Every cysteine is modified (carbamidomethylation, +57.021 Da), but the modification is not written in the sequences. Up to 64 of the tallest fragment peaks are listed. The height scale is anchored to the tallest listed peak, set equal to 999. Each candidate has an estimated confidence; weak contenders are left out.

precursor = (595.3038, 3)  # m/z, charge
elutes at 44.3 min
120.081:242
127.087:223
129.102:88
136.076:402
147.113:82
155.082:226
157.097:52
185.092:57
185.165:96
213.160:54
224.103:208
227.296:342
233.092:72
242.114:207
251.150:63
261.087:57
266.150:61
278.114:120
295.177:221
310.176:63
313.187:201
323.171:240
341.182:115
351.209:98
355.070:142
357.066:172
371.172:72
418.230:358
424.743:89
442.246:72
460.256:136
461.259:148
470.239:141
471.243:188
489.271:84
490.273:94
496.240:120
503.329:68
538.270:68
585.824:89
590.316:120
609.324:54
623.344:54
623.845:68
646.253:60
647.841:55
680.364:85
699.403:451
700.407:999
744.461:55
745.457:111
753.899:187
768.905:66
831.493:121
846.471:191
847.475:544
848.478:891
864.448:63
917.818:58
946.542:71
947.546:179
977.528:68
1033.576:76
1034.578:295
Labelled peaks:
| m/z | ion |
|---|---|
| 147.113 | y1 |
| 503.329 | y4 |
| 745.457 | y6 |
| 623.344 | y11²⁺ |
| 680.364 | y12²⁺ |
| 753.899 | y13²⁺ |
| 278.114 | b2 |
| 129.102 | y1-H2O |
| 261.087 | b2-NH3 |
| 120.081 | Imm-F |
| 136.076 | Imm-Y |
| 623.845 | y11²⁺ 13C |
Proposed sequence: YNFNADTNVELSLRK
Posterior probability: 0.90
Mods: none | Elemental formula: C78H122N22O26 | Monoisotopic mass: 1782.8901 Da | Share of listed intensity explained: 15% | Bonds covered: 6 of 14 | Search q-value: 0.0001 | Protein: Sorbin and SH3 domain-containing protein 2 (SORBS2, O94875) | Protein positions: 947-961 | Taxon: Homo sapiens | Observed mass: 1782.890 Da
Likely also present: GPSVFPLAPSSK (2+, m/z 593.83): b2 155.082, b3 242.114, b4 341.182, y4 418.230, y7 699.403, y8 846.471

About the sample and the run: The sample was sourced from Homo sapiens. Peptides were produced with trypsin as the protease. For these measurements the instrument was Orbitrap Exploris 480 and fragmentation was done by HCD.